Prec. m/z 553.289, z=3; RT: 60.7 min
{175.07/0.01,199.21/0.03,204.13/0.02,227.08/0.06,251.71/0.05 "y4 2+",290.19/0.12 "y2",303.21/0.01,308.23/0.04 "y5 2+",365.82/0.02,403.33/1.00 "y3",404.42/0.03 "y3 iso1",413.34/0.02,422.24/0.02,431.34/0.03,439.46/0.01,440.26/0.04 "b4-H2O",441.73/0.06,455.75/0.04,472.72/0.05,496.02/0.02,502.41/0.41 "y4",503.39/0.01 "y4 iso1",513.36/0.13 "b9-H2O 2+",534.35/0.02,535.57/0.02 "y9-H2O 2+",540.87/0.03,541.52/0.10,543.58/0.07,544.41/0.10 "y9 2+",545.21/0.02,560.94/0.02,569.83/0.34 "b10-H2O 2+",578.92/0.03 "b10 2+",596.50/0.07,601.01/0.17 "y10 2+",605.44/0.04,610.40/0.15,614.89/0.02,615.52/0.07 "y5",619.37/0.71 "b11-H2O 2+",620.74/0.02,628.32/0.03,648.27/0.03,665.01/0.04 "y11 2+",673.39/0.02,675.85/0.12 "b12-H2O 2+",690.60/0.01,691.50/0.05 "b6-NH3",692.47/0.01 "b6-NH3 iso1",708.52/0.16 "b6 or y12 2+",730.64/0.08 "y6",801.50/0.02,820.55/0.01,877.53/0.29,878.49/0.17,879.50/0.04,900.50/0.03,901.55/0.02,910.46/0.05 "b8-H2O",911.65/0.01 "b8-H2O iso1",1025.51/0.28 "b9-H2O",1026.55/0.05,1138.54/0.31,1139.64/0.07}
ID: ELSQLHGYDLVLDR
Est. probability: 99%
Mods: none; Elemental formula: C73H116N20O24; Intensity explained: 67%; Bond coverage: 8 of 13; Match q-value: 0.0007

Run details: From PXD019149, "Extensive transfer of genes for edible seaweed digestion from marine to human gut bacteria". The material is from Bacteroides thetaiotaomicron. Sample details: strain: 3731. The digest was prepared with trypsin. MS instrument: LTQ Orbitrap Classic | fragmentation: CID. Fragment masses are of low resolution, good to about 0.5 m/z.